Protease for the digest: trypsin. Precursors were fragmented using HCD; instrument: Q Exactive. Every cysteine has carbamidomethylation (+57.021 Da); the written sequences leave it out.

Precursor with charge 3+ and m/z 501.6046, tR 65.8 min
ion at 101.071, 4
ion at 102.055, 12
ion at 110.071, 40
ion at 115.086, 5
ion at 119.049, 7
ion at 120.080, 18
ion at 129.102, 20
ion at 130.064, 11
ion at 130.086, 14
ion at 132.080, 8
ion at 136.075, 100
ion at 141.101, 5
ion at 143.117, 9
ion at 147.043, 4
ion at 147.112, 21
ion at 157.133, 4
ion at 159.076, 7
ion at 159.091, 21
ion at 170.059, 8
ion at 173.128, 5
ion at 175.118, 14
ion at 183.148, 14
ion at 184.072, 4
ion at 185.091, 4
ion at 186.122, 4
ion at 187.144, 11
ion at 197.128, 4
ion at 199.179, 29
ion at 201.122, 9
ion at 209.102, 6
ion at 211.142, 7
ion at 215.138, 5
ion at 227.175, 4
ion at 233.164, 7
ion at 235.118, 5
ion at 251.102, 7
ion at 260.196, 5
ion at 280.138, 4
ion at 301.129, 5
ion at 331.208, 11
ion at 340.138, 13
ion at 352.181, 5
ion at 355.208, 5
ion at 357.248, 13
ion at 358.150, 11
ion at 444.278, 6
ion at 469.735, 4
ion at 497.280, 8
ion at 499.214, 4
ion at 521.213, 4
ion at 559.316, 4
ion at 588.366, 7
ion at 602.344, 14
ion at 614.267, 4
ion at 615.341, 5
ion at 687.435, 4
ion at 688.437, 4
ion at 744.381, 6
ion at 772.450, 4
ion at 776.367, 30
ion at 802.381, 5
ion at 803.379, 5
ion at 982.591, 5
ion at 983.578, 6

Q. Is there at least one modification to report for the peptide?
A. Modifications to report: none.

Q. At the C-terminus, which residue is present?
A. That is lysine (K).

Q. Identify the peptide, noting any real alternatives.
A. YGYHPLAVSASPIK
Confidence: 0.99

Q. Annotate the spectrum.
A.
147.11 y1
260.20 y2
357.25 y3
444.28 y4
602.34 y6
772.45 y8
982.59 y10
521.21 b4
802.38 b7
129.10 y1-H2O
130.09 y1-NH3
358.15 internal GYH
110.07 imm. H
136.08 imm. Y

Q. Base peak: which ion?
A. Peak at m/z 136.075, assigned imm. Y: the immonium ion of tyrosine.

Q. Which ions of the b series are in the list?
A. b4 and b7.